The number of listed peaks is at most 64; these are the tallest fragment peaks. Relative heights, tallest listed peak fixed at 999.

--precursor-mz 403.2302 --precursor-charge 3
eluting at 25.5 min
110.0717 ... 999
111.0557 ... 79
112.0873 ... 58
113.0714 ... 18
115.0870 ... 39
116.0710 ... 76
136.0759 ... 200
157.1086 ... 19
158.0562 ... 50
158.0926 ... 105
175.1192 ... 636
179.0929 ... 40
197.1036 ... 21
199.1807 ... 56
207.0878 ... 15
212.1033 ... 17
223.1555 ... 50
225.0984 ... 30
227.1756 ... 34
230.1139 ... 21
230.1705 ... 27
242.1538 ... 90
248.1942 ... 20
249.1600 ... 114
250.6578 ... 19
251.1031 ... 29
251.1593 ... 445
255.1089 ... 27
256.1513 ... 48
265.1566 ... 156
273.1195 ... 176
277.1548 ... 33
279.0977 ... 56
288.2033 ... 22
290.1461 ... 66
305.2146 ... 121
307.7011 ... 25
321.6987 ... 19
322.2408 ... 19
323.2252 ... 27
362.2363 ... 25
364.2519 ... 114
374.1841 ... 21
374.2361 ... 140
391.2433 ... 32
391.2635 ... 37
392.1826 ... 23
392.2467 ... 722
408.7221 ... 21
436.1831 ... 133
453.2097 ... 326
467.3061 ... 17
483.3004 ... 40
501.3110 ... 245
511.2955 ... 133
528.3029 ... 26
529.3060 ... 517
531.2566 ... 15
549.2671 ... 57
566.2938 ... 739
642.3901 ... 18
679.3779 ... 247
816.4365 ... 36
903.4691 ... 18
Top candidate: (tmtpro)-SHILYDR
Reliability: 0.99
PTMs: a TMTpro tag on the N-terminus | Error: +0.5 ppm | Bonds covered: 6 of 6 | Protein: ATPase WRNIP1 (WRNIP1, Q96S55) | Protein positions: 488-494 | Observed mass: 1206.669 Da | Residues the ladder does not order: none
Peak annotations: y1 = 175.1192, y2 = 290.1461, y3 = 453.2097, y4 = 566.2938, y5 = 679.3779, y6 = 816.4365, y6(2+) = 408.7221, b1 = 392.2467, b2 = 529.3060, b2(2+) = 265.1566, b3 = 642.3901, b3(2+) = 321.6987, y1-18 = 157.1086, y1-17 = 158.0926, y2-17 = 273.1195, y3-17 = 436.1831, y4-17 = 549.2671, b2-18 = 511.2955, b2-18(2+) = 256.1513, a1 = 364.2519, a2 = 501.3110, internal-IL-28 = 199.1807, internal-IL = 227.1756, internal-LY-28 = 249.1600, internal-YD-28 = 251.1031, internal-LY = 277.1548, internal-YD = 279.0977, internal-LYD = 392.1826, imm(H) = 110.0717, imm(R-17) = 112.0873, imm(Y) = 136.0759, whole tag = 305.2146

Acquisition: The sample: organism: Homo sapiens; influenza A virus; strain: A549; material: cells; fraction: F13. The peptides result from digestion with trypsin. Fragmentation = HCD.